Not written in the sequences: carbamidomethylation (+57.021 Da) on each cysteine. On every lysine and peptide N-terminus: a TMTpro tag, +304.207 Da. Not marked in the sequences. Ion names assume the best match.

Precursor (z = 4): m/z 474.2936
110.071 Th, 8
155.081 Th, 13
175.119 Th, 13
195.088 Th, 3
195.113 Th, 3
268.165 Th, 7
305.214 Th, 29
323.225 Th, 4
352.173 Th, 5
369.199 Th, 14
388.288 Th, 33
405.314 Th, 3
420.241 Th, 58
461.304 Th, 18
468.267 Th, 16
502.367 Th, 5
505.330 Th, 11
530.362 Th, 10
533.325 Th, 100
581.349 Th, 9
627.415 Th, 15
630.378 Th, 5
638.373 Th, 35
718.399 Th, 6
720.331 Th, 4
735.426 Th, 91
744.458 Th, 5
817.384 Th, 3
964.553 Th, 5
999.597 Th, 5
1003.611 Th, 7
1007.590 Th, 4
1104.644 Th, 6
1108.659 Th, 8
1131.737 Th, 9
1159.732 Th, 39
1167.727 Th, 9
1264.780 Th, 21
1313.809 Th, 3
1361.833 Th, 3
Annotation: 110.071 = immonium H, 155.081 = internal PG, 175.119 = y1, 195.088 = internal GH, 195.113 = internal PP, 268.165 = internal PGL, 305.214 = whole tag, 352.173 = y3-NH3, 369.199 = y3, 420.241 = b1, 468.267 = y4, 502.367 = internal PK-CO, 505.330 = a2, 530.362 = internal PK, 533.325 = b2, 581.349 = y5, 627.415 = internal PPK, 630.378 = b3, 638.373 = y6, 718.399 = y7-NH3, 735.426 = y7, 1131.737 = a5, 1159.732 = b5, 1167.727 = y8, 1264.780 = y9, 1313.809 = b7, 1361.833 = y10
Proposed peptides: {"DLPPKPGLVGHR": "99%"}
Mods: only the fixed ones
Formula: C74[13C]14H146N20[15N]4O21
Monoisotopic mass: 1893.1445 Da
Error: +0.4 ppm
Backbone bonds with an ion: 10 of 11
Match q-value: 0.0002
Observed mass: 1893.145 Da
Order taken from the database: G10-H11

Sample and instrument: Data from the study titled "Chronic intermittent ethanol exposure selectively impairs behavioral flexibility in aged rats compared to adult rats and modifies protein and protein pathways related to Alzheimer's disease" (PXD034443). Sample source (organism): Rattus norvegicus. Sample conditions: material: hippocampus; time: aged (70 weeks old at start); tmt mix: ethanol gavage and water gavage rats; fraction: 11. Proteins were digested with trypsin. Run on Q Exactive HF.